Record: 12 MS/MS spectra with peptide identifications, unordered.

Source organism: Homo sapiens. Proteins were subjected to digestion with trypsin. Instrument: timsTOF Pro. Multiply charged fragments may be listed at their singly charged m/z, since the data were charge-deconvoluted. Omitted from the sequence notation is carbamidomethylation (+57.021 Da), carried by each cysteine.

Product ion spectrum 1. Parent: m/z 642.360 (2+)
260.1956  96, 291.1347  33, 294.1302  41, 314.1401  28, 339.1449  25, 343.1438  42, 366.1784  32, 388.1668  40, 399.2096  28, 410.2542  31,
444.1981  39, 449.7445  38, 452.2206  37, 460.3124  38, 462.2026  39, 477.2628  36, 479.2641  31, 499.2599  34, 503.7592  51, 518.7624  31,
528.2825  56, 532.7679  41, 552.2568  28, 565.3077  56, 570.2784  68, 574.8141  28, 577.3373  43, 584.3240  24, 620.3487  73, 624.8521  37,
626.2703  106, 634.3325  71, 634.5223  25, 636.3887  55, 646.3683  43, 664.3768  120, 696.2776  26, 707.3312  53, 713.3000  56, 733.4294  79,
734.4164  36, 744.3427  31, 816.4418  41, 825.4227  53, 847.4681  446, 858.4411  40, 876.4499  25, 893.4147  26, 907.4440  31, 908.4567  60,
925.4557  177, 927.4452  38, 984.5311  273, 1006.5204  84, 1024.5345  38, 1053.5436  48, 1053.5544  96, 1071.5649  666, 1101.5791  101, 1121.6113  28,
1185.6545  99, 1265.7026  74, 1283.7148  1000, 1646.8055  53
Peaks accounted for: y2+ at 260.1956 | y4+ at 460.3124 | y5+ at 620.3487 | y6+ at 733.4294 | y7+ at 847.4681 | y8+ at 984.5311 | y9+ at 1071.5649 | b6+ at 664.3768 | b8+ at 925.4557 | b9+ at 1024.5345 | y9-H2O+ at 1053.5544 | b6-H2O+ at 646.3683 | b8-H2O+ at 907.4440 | b9-H2O+ at 1006.5204 | b9-H2O++ at 503.7592 | precursor+ at 1283.7148 | int. NLC at 388.1668
Rank 1: VLSHNLCTVLK, probability 99%
PTMs: only the fixed ones; Theoretical neutral mass: 1282.7067 Da; Taxon: Homo sapiens; Observed mass: 1282.705 Da

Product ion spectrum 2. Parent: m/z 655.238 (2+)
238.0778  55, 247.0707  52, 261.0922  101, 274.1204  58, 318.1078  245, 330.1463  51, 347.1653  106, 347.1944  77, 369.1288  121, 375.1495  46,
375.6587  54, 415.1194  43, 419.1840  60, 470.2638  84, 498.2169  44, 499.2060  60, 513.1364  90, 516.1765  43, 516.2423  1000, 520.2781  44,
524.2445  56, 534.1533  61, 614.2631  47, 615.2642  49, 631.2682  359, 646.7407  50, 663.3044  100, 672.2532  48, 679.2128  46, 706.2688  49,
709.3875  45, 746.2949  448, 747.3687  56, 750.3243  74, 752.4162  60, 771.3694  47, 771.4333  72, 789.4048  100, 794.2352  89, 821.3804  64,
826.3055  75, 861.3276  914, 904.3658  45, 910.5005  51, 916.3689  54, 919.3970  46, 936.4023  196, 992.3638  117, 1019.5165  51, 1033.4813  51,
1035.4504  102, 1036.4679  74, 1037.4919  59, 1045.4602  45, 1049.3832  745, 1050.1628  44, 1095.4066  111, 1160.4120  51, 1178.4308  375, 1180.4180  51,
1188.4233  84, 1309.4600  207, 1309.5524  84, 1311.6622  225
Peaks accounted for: y3+ at 419.1840 | y4+ at 516.2423 | y5+ at 631.2682 | y6+ at 746.2949 | y7+ at 861.3276 | y8+ at 992.3638 | y9+ at 1049.3832 | y10+ at 1178.4308 | b2+ at 261.0922 | b3+ at 318.1078 | b6+ at 679.2128 | b7+ at 794.2352 | y10-H2O+ at 1160.4120
Rank 1: MEGMDDDPEDR, probability 99%
PTMs: none; Theoretical neutral mass: 1308.4598 Da; Taxon: Homo sapiens; Observed mass: 1308.461 Da

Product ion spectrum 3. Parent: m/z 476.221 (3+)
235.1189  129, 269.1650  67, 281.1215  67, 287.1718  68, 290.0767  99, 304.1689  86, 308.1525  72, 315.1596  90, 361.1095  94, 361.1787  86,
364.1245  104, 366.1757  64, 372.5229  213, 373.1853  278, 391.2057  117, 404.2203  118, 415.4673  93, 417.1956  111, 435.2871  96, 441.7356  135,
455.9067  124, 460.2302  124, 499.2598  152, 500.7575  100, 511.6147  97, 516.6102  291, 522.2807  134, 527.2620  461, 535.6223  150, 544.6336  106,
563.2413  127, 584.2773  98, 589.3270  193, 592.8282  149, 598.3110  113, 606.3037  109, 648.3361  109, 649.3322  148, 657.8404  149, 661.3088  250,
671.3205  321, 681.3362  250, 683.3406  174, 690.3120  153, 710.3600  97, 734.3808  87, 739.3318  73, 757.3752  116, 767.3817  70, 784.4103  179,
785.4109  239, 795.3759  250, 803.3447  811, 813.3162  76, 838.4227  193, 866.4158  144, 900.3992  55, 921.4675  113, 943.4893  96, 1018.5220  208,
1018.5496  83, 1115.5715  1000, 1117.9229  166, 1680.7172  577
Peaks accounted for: y4++ at 281.1215 | y8+ at 803.3447 | y9+ at 900.3992 | b3+ at 373.1853 | b5+ at 527.2620 | b7+ at 681.3362 | b9+ at 795.3759 | b10+ at 866.4158 | y13-H2O++ at 661.3088 | b6-H2O+ at 606.3037 | a9+ at 767.3817 | a10+ at 838.4227 | int. PGPGG at 366.1757
Rank 1: SERPGPGGGACEPR, probability 90%
PTMs: only the fixed ones; Theoretical neutral mass: 1425.6419 Da; Taxon: Homo sapiens; Observed mass: 1425.641 Da

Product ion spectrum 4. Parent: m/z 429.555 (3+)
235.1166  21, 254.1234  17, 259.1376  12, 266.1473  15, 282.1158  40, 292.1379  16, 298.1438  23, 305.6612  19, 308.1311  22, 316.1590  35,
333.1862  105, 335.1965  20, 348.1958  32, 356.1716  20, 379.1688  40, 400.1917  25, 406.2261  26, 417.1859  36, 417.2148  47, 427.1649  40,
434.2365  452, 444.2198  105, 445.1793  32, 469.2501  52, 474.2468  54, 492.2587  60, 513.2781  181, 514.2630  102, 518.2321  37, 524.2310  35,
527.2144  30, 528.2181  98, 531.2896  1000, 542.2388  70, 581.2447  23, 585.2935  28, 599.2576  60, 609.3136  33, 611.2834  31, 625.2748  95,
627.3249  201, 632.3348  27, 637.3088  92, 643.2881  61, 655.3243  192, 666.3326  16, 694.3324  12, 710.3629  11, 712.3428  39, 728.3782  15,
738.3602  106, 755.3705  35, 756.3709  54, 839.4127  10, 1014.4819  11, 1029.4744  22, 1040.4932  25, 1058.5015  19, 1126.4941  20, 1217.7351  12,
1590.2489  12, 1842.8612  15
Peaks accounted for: y3+ at 333.1862 | y4+ at 434.2365 | y5+ at 531.2896 | y5++ at 266.1473 | y6+ at 632.3348 | b5+ at 492.2587 | b6+ at 655.3243 | b7+ at 756.3709 | y2-NH3+ at 259.1376 | y3-NH3+ at 316.1590 | y4-NH3+ at 417.2148 | y5-H2O+ at 513.2781 | y5-NH3+ at 514.2630 | y10-H2O+ at 1058.5015 | b5-H2O+ at 474.2468 | b6-H2O+ at 637.3088 | b7-H2O+ at 738.3602 | a6+ at 627.3249 | a7+ at 728.3782 | int. PHGSY at 542.2388 | int. PHGSYT at 643.2881
Rank 1: LPHGSYTPTGTR, probability 90%
PTMs: none; Theoretical neutral mass: 1285.6415 Da; Taxon: Homo sapiens; Observed mass: 1285.643 Da

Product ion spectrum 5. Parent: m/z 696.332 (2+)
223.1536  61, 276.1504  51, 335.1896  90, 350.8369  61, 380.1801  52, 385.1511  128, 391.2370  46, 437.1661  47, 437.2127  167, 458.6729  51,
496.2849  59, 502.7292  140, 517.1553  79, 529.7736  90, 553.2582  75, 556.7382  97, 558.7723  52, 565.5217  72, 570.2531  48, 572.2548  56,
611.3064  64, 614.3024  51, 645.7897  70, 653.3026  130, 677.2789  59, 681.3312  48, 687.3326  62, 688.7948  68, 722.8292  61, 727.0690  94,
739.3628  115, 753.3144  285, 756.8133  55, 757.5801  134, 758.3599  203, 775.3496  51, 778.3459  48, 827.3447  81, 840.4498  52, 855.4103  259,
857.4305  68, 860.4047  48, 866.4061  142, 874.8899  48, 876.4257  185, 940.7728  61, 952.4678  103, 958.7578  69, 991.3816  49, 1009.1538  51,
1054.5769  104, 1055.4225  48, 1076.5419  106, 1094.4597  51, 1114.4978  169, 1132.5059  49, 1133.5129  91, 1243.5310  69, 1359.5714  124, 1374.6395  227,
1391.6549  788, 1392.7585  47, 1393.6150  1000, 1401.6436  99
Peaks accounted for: y3+ at 335.1896 | y5+ at 611.3064 | y6+ at 739.3628 | y7+ at 876.4257 | y9+ at 1076.5419 | b5+ at 653.3026 | y9-H2O++ at 529.7736 | b3-H2O+ at 385.1511 | precursor-H2O++ at 687.3326 | precursor+ at 1391.6549
Rank 1: WESLHQEFSTK, probability 90%
PTMs: none; Theoretical neutral mass: 1390.6517 Da; Taxon: Homo sapiens; Observed mass: 1390.649 Da

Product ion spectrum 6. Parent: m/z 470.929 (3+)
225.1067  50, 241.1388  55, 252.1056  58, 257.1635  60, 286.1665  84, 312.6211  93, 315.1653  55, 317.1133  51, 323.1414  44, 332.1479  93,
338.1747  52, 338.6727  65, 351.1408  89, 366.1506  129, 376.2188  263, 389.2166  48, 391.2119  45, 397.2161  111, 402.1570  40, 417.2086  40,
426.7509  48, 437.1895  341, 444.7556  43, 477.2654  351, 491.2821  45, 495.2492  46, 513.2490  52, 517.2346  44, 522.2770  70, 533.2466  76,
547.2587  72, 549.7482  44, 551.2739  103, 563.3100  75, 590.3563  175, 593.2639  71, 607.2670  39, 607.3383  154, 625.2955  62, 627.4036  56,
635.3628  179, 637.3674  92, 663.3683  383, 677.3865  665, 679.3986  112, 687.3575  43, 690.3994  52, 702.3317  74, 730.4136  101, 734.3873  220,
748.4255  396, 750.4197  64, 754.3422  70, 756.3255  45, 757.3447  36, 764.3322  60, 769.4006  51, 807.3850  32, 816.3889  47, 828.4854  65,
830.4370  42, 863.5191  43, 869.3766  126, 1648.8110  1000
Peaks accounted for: y3+ at 376.2188 | y4+ at 477.2654 | y5+ at 590.3563 | y6+ at 677.3865 | y7+ at 748.4255 | b2+ at 252.1056 | b3+ at 366.1506 | b4+ at 437.1895 | b6+ at 663.3683 | b7+ at 734.3873 | y7-H2O+ at 730.4136 | b5-NH3+ at 533.2466 | a6+ at 635.3628
Rank 1: NHNALLASLTTQK, probability 99%
PTMs: none; Theoretical neutral mass: 1409.7627 Da; Taxon: Homo sapiens; Observed mass: 1409.765 Da

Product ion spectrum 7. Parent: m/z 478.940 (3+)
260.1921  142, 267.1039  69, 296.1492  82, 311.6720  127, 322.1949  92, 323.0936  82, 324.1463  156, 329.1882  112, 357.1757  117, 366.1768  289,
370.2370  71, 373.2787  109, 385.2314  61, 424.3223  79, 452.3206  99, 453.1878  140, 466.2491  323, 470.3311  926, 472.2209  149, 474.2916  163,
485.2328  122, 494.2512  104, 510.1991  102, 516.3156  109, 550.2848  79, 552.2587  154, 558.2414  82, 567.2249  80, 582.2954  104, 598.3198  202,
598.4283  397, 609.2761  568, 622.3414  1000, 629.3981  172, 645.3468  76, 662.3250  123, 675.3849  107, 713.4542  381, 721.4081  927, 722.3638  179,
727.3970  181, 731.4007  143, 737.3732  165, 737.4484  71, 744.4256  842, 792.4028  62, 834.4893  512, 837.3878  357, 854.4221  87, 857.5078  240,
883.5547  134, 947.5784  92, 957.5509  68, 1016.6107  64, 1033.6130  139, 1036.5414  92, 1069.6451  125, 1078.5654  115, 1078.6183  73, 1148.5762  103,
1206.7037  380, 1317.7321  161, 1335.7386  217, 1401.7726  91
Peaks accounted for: y2+ at 260.1921 | y3+ at 373.2787 | y4+ at 470.3311 | y5+ at 598.4283 | y6+ at 713.4542 | y8+ at 883.5547 | y9+ at 1069.6451 | y10+ at 1206.7037 | y11+ at 1335.7386 | b3+ at 366.1768 | b4+ at 552.2587 | b5+ at 609.2761 | b6+ at 722.3638 | b7+ at 837.3878 | y4-H2O+ at 452.3206 | y11-H2O+ at 1317.7321 | int. EHW at 453.1878 | int. WGLD at 472.2209 | int. HWGL at 494.2512
Rank 1: VEHWGLDKPLLK, probability 99%
PTMs: none; Theoretical neutral mass: 1433.8031 Da; Taxon: Homo sapiens; Observed mass: 1433.798 Da

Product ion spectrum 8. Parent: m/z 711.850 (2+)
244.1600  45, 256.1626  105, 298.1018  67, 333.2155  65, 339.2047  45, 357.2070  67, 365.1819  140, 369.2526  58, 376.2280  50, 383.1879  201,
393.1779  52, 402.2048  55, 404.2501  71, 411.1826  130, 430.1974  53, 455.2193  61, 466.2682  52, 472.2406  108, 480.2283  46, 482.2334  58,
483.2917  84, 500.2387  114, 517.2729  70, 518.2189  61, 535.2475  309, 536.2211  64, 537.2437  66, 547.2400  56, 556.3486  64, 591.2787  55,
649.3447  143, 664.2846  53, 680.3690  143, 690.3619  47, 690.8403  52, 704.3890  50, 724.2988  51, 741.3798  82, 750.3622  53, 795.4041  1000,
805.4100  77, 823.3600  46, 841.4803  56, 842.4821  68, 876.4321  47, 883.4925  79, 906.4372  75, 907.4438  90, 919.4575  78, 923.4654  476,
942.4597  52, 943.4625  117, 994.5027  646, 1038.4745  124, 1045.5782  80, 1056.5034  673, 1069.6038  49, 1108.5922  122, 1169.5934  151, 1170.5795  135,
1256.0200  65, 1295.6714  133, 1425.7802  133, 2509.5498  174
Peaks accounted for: y4+ at 535.2475 | y6+ at 795.4041 | y7+ at 923.4654 | y8+ at 994.5027 | b5+ at 500.2387 | y3-H2O+ at 357.2070 | y4-NH3+ at 518.2189 | y7-NH3+ at 906.4372 | b3-H2O+ at 298.1018 | b4-H2O+ at 411.1826 | b5-H2O+ at 482.2334 | a5+ at 472.2406 | int. FLCD at 536.2211
Rank 1: EGEIAQFLCDIK, probability 90%
PTMs: only the fixed ones; Theoretical neutral mass: 1421.6861 Da; Taxon: Homo sapiens; Observed mass: 1421.685 Da

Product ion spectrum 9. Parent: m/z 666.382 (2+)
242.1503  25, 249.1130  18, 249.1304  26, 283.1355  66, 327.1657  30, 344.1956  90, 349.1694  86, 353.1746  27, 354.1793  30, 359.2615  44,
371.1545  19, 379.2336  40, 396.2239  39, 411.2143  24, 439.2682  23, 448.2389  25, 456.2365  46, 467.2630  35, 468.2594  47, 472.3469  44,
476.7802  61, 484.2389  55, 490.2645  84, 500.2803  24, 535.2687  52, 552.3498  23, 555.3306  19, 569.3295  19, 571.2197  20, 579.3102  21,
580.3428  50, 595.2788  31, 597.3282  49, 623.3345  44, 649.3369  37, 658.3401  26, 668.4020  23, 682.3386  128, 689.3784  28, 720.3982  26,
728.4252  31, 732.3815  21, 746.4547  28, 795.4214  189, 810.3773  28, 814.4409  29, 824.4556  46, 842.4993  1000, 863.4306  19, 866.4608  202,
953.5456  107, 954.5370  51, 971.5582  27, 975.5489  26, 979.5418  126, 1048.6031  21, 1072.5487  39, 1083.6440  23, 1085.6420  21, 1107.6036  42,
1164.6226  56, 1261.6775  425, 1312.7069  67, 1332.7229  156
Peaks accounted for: y3+ at 359.2615 | y4+ at 472.3469 | y8+ at 842.4993 | y10+ at 1083.6440 | b4+ at 490.2645 | y7-NH3+ at 728.4252 | y9-NH3+ at 953.5456 | y9-H2O++ at 476.7802 | b3-H2O+ at 344.1956 | int. PSGE at 371.1545 | int. PSGEL at 484.2389
Rank 1: FTIQPSGELLVK, probability 90%
PTMs: none; Theoretical neutral mass: 1330.7497 Da; Taxon: Homo sapiens; Observed mass: 1330.749 Da

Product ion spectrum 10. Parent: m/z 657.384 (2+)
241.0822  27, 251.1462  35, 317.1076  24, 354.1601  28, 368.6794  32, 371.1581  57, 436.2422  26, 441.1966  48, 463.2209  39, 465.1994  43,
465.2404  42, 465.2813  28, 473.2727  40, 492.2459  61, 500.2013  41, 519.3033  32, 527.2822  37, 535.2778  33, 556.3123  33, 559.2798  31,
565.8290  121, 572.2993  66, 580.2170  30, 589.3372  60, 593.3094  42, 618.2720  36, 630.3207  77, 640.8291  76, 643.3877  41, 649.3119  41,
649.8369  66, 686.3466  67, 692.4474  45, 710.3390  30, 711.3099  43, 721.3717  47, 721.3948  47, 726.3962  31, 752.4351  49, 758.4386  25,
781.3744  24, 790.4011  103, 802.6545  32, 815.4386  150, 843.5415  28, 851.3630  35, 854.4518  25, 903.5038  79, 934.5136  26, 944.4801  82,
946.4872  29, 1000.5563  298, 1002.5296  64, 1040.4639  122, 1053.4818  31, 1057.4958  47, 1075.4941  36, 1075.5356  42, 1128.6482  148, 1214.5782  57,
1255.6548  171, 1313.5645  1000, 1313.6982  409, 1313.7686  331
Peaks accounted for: y4+ at 492.2459 | y7+ at 790.4011 | y8+ at 903.5038 | y9+ at 1000.5563 | y10+ at 1128.6482 | y10-NH3++ at 556.3123 | precursor+ at 1313.7686
Rank 1: GKKPLNALDVMK, probability 90%
PTMs: none; Theoretical neutral mass: 1312.7537 Da; Taxon: Homo sapiens; Observed mass: 1312.753 Da

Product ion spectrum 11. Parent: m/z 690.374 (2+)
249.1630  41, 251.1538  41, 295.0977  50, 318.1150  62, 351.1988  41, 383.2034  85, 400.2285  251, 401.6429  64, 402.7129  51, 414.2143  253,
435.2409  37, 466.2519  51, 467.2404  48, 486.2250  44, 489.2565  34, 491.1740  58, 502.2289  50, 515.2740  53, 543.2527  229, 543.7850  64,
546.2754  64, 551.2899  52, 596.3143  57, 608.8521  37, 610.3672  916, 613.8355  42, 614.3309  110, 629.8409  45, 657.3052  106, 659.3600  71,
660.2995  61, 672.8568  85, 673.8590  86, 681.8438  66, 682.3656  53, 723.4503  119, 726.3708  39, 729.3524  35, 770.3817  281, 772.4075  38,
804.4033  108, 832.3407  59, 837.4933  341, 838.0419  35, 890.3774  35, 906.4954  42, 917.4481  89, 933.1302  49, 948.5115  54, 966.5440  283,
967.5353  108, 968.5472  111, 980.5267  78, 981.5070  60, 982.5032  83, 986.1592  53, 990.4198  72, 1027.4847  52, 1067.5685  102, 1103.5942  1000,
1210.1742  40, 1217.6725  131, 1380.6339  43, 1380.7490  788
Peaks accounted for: y3+ at 400.2285 | y5+ at 610.3672 | y6+ at 723.4503 | y7+ at 837.4933 | y8+ at 966.5440 | y9+ at 1103.5942 | y10++ at 608.8521 | b3+ at 414.2143 | b4+ at 543.2527 | b5+ at 657.3052 | b6+ at 770.3817 | b8+ at 980.5267 | y3-NH3+ at 383.2034 | y8-H2O+ at 948.5115 | y9-NH3++ at 543.7850 | a2+ at 249.1630
Rank 1: YLHENLPIPQR, probability 99%
PTMs: none; Theoretical neutral mass: 1378.7357 Da; Taxon: Homo sapiens; Observed mass: 1378.733 Da

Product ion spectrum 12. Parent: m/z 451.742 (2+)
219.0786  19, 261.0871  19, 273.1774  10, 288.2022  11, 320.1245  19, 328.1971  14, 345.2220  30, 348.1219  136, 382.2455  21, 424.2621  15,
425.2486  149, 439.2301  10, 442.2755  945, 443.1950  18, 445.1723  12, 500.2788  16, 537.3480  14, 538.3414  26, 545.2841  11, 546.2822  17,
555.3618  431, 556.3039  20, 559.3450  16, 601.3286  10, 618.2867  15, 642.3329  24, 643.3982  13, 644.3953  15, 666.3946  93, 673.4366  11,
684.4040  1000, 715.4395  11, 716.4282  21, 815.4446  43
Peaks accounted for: y2+ at 288.2022 | y3+ at 345.2220 | y4+ at 442.2755 | y5+ at 555.3618 | y6+ at 684.4040 | y7+ at 815.4446 | b2+ at 219.0786 | b3+ at 348.1219 | y3-NH3+ at 328.1971 | y4-NH3+ at 425.2486 | y5-NH3+ at 538.3414 | y6-H2O+ at 666.3946 | b4-H2O+ at 443.1950 | a3+ at 320.1245
Rank 1: SMEIPGLR, probability 99%
PTMs: none; Theoretical neutral mass: 901.4691 Da; Taxon: Homo sapiens; Observed mass: 901.469 Da